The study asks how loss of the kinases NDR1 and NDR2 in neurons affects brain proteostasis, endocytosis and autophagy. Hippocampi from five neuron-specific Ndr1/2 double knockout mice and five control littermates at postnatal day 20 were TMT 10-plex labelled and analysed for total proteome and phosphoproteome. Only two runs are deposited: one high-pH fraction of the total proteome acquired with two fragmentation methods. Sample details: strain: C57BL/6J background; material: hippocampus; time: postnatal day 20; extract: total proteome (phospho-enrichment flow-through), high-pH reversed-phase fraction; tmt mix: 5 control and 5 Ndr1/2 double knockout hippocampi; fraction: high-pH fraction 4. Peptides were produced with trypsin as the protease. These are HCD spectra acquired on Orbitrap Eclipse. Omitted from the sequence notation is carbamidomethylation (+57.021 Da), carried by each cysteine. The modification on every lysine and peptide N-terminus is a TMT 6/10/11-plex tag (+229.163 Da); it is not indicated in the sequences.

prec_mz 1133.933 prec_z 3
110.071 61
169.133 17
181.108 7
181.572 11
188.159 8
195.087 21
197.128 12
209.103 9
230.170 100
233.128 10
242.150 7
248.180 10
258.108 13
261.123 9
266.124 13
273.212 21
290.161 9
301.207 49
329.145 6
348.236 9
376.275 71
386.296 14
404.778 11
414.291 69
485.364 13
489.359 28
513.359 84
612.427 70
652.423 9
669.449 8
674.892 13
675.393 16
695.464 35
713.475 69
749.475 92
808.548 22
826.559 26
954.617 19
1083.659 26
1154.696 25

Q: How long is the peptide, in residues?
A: Residues: 27.

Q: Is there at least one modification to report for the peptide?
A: Yes. Present: oxidation on M15.

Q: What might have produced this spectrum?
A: {"ALVVTIQEAHGLPVM[Oxidation]DDQTQGSDPYIK": "firm"}

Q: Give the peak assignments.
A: H immonium = 110.071; internal PV-CO = 169.133; internal AH-CO = 181.108; internal HG = 195.087; internal PV = 197.128; internal AH = 209.103; whole tag = 230.170; internal PY-CO = 233.128; internal IQ = 242.150; internal QE = 258.108; internal PY = 261.123; internal AHG = 266.124; a1 = 273.212; b1 = 301.207; internal QEA = 329.145; y1 = 376.275; a2 = 386.296; b2 = 414.291; a3 = 485.364; y2 = 489.359; b3 = 513.359; b4 = 612.427; y3 = 652.423; b11++ = 674.892; b11++ isotope = 675.393; b5-H2O = 695.464; b5 = 713.475; y4 = 749.475; b6-H2O = 808.548; b6 = 826.559; b7 = 954.617; b8 = 1083.659; b9 = 1154.696

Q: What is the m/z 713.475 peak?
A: The ion b5 accounts for m/z 713.475: the first 5 residues (ALVVT), charge 1+.

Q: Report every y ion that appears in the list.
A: y1, y2, y3 and y4.

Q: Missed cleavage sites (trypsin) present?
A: It has none.

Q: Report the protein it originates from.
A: Synaptotagmin-11 (Syt11, Q9R0N3), residues 172 to 198.